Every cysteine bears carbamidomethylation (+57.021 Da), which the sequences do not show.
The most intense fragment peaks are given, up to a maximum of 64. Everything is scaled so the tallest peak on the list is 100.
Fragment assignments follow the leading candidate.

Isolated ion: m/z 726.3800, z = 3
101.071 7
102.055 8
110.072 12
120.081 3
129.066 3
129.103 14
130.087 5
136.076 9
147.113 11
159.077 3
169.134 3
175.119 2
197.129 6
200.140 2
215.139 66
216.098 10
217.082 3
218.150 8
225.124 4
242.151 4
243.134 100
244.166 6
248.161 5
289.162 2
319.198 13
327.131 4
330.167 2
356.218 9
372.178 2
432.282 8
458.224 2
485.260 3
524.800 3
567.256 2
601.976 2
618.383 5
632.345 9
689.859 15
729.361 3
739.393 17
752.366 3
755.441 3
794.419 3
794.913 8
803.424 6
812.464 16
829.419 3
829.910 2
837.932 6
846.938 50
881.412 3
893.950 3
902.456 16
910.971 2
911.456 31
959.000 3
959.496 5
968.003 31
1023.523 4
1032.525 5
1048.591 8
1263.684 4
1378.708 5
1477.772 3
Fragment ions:
147.113  y1 +K
218.150  y2 +A
319.198  y3 +T
432.282  y4 +L
618.383  y6 +SV
755.441  y7 +H
812.464  y8 +G
1048.591  y10 +HV
524.800  y10(2+)
1263.684  y12 +SQ
632.345  y12(2+)
1378.708  y13 +D
689.859  y13(2+)
1477.772  y14 +V
739.393  y14(2+)
803.424  y15(2+) +Q
846.938  y16(2+) +S
911.456  y17(2+) +Q[Deamidated]
968.003  y18(2+) +I
1032.525  y19(2+) +E
243.134  b2 +LE
356.218  b3 +I
485.260  b4 +Q[Deamidated]
129.103  y1-H2O
130.087  y1-NH3
200.140  y2-H2O
794.419  y15-H2O(2+)
794.913  y15-NH3(2+)
837.932  y16-H2O(2+)
902.456  y17-H2O(2+)
959.000  y18-H2O(2+)
959.496  y18-NH3(2+)
1023.523  y19-H2O(2+)
225.124  b2-H2O
215.139  a2
216.098  SQ internal
217.082  Q[Deamidated]S internal
330.167  IQ[Deamidated]S internal
372.178  EIQ[Deamidated] internal
458.224  IQ[Deamidated]SQ internal
101.071  imm Q
102.055  imm E
110.072  imm H
Call: LEIQ[Deamidated]SQVDSQHVGHSVLTAK
P(correct): 99%
Modifications: deamidation on Q4; Calculated mass: 2176.1124 Da; Share of listed intensity explained: 88%; Bonds covered: 16 of 19; Protein: Apolipoprotein B-100 (APOB, P04114); Location: 2986-3005; Protein's organism: Homo sapiens; Neutral mass: 2176.118 Da

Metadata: Origin (species): Homo sapiens. Conditions of this sample: material: blood plasma. The peptides come from proteins digested with trypsin. The spectra were recorded with HCD fragmentation.